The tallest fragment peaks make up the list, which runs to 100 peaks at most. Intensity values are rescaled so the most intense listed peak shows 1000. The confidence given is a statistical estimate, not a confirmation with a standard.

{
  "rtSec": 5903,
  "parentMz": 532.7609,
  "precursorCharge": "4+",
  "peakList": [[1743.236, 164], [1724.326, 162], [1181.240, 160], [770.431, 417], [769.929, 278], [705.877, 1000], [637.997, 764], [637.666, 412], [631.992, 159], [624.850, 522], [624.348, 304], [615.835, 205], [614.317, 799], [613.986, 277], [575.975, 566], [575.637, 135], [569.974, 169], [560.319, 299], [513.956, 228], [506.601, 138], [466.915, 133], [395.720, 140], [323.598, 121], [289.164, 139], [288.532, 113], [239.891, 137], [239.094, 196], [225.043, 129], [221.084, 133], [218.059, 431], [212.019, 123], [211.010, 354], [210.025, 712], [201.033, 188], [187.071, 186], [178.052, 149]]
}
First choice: GC[Carbamidomethyl]ADGEKYQFTALLRENR
Confidence: good, 90%
Monoisotopic mass: 2127.0167 Da
Mass error: -1.1 ppm
Cleavages seen: 8 of 17
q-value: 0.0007
Fragment matches: 218.059: b2, 289.164: y2, 560.319: y9^2+, 575.637: y14^3+, 613.986: y15^3+, 615.835: y10-NH3^2+, 624.348: y10^2+, 637.666: y16^3+, 637.997: y16^3+ iso1, 705.877: y11^2+, 769.929: y12^2+, 770.431: y12^2+ iso1

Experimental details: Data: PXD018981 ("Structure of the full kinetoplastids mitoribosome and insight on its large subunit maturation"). The study's record names Leishmania tarentolae and Trypanosoma cruzi cruzi. Enzyme used for proteolysis: trypsin. The experiment used Q Exactive as its mass spectrometer.